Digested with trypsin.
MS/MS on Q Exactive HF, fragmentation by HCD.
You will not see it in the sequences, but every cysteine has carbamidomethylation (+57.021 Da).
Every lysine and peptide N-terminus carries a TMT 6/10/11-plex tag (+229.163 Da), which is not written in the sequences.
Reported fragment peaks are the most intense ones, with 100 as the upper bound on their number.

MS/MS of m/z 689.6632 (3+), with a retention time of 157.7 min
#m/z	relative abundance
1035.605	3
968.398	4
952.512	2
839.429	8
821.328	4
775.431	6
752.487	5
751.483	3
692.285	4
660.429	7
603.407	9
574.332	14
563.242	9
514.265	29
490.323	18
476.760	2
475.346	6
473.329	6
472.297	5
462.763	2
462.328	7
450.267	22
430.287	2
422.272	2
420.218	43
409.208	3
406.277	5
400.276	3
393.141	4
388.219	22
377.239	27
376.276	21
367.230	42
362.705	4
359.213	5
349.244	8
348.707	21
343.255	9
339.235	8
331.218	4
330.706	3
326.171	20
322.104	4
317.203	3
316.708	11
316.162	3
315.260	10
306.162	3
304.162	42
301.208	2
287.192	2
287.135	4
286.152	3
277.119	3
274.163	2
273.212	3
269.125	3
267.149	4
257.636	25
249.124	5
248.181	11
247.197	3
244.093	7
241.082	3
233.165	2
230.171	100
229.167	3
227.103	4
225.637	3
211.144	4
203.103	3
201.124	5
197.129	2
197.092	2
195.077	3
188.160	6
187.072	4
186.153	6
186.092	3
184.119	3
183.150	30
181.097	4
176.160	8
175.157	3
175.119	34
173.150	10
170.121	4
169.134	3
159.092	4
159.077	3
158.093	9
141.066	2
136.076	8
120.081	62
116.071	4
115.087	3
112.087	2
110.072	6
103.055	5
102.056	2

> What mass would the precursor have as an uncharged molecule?
2065.968 Da, obtained as 3 × (m/z − 1.00728).

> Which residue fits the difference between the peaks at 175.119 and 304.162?
The gap is 129.043, which matches glutamate (E), residue mass 129.043.

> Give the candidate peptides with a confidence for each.
HM[Oxidation]PIDIFFEEGSDER (prob. 99%)

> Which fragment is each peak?
175.119 (y(1)) | 304.162 (y(2)) | 563.242 (y(5)) | 692.285 (y(6)) | 821.328 (y(7)) | 968.398 (y(8)) | 367.230 (b(1)) | 184.119 (b(1)²⁺) | 514.265 (b(2)) | 257.636 (b(2)²⁺) | 306.162 (b(3)²⁺) | 362.705 (b(4)²⁺) | 839.429 (b(5)) | 420.218 (b(5)²⁺) | 952.512 (b(6)) | 476.760 (b(6)²⁺) | 158.093 (y(1)-NH3) | 286.152 (y(2)-H2O) | 287.135 (y(2)-NH3) | 450.267 (b(2)-CH4SO) | 775.431 (b(5)-CH4SO) | 339.235 (a(1)) | 326.171 (int(PID)) | 102.056 (immonium E) | 110.072 (immonium H) | 112.087 (immonium R-NH3) | 120.081 (immonium F) | 230.171 (whole tag)

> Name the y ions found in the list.
y1, y2, y5, y6, y7 and y8.